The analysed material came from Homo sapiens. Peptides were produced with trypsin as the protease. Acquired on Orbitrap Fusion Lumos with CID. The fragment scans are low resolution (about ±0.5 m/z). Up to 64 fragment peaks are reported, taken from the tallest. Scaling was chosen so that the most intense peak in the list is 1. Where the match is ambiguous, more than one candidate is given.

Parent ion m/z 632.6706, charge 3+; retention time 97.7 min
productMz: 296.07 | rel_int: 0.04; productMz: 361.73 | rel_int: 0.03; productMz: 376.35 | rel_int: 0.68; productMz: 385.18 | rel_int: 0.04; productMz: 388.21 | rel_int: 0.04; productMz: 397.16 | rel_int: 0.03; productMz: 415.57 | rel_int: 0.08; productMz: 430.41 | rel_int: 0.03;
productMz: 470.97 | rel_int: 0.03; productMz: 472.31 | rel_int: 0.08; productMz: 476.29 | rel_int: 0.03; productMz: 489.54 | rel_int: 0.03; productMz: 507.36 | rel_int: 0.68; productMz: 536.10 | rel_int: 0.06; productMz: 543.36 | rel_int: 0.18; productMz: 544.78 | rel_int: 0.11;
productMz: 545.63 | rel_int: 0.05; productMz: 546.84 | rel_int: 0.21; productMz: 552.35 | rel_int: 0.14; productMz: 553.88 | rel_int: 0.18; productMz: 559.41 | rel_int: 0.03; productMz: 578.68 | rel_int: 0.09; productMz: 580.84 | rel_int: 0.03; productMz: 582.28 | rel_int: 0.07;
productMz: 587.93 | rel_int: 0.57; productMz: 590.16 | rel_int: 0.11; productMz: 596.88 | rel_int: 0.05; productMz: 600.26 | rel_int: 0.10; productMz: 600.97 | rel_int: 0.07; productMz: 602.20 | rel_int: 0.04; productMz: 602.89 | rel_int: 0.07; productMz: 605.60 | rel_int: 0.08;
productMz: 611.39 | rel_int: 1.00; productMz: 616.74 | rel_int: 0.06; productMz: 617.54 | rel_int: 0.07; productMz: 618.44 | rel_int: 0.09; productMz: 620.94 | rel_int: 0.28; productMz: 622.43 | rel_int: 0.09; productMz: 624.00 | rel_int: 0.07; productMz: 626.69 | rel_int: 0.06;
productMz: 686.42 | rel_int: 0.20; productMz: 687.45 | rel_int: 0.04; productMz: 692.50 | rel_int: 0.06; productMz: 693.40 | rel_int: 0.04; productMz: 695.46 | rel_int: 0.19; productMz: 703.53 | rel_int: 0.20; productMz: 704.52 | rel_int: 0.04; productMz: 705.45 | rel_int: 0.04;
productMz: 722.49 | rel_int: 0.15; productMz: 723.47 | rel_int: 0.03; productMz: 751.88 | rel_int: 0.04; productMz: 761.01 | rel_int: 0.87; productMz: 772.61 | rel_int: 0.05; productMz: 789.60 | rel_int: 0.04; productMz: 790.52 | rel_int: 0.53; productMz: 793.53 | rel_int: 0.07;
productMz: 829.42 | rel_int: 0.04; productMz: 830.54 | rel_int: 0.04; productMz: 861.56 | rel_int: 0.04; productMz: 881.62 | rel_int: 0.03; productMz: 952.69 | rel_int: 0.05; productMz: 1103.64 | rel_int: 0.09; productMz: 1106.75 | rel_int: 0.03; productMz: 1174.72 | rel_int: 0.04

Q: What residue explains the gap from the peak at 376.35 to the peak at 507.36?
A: The two peaks differ by 131.01; this matches methionine (M), residue mass 131.04.

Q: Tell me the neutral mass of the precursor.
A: 1894.990 Da = 3 × (m/z − 1.00728).

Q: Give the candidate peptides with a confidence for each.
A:
1. [TMT6plex]-SLC[Carbamidomethyl]LSPSEASQMK[TMT6plex] | 99%

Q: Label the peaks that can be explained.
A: 376.35 y1, 507.36 y2, 722.49 y4, 793.53 y5, 1106.75 y8, 553.88 y8^2, 430.41 b2, 703.53 b4, 1103.64 b8, 552.35 b8^2, 1174.72 b9, 587.93 b9^2, 695.46 b11^2, 761.01 b12^2, 618.44 y3-17, 544.78 y8-18^2, 543.36 b8-18^2, 622.43 b10-18^2, 686.42 b11-18^2 or b4-17, 790.52 b5 or y12^2, 723.47 y4 13C

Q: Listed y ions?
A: y1, y2, y4, y5 and y8.

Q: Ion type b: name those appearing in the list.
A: b2, b4, b8, b9, b11 and b12.